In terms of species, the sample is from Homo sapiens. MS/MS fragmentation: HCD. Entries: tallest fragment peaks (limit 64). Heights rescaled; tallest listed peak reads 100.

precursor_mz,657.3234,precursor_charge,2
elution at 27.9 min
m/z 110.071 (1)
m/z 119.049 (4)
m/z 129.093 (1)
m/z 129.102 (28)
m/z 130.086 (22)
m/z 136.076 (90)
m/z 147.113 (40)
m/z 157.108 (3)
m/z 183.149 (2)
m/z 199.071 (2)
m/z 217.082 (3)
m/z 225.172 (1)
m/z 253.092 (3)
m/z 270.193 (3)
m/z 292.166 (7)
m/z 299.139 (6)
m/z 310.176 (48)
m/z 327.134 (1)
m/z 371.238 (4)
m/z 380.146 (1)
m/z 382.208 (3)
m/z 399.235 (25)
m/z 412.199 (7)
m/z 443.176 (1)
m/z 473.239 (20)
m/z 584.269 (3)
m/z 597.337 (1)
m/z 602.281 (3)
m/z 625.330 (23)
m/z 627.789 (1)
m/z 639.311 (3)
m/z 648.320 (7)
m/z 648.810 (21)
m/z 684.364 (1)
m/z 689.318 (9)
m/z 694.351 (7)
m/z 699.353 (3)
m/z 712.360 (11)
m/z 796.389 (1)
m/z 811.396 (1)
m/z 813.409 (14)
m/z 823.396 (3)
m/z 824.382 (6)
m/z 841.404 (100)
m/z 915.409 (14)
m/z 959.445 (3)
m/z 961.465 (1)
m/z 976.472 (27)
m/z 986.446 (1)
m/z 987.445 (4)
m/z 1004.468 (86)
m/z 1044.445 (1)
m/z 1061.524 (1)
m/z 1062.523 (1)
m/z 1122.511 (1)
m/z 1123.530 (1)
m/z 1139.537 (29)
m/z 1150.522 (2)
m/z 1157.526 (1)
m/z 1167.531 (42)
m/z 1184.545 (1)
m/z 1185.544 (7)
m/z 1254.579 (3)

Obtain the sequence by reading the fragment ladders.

A precursor at m/z 657.3234 with charge 2+ means a neutral mass of 1312.632 Da.

Reading the y ions from the C-terminus, with water plus a proton (19.018) as the start:
y1 147.113: +128.095 = K
y2 310.176: +163.063 = Y
y3 473.239: +163.063 = Y
y4 602.281: +129.042 = E
y5 689.318: +87.037 = S
y7 915.409: +226.091 = possibly E + P (order not shown)
y8 1044.445: +129.036 = E
y9 1157.526: +113.081 = L/I
Intact peptide (MH+) less the final y ion: 156.11 = R

Series: b; read from: N-terminus; start: a proton (1.007):
b2 270.193: +269.186 = possibly L/I + R (order not shown)
b3 399.235: +129.042 = E
b5 625.330: +226.095 = possibly E + P (order not shown)
b6 712.360: +87.030 = S
b7 841.404: +129.044 = E
b8 1004.468: +163.064 = Y
b9 1167.531: +163.063 = Y
The gap from the last b ion to the whole peptide (MH+, less water) is 128.10, which corresponds to K

What the steps support is RLE{226.095}SEYYK; they leave the rest open. I and L are not distinguished.

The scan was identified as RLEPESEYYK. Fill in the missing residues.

PE accounts for the 226.095 gap (calc. 226.095).
Calculated mass 1312.630 Da; observed 1312.632 Da.

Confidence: 0.99
Marked peaks:
y1	147.11
y2	310.18
y3	473.24
y4	602.28
y5	689.32
y7	915.41
y8	1044.45
y9	1157.53
b2	270.19
b3	399.24
b5	625.33
b6	712.36
b7	841.40
b8	1004.47
b9	1167.53
b9^2+	584.27
y1-18	129.10
y1-17	130.09
y2-18	292.17
b3-17	382.21
b6-18	694.35
b7-18	823.40
b7-17	824.38
b7-18^2+	412.20
b8-17	987.45
a3	371.24
a5	597.34
a6	684.36
a7	813.41
a8	976.47
a9	1139.54
precursor-18^2+	648.32
precursor-17^2+	648.81
ES-18 internal	199.07
ES internal	217.08
YY-28 internal	299.14
YY internal	327.13
SEY internal	380.15
EPES internal	443.18
immonium Y	136.08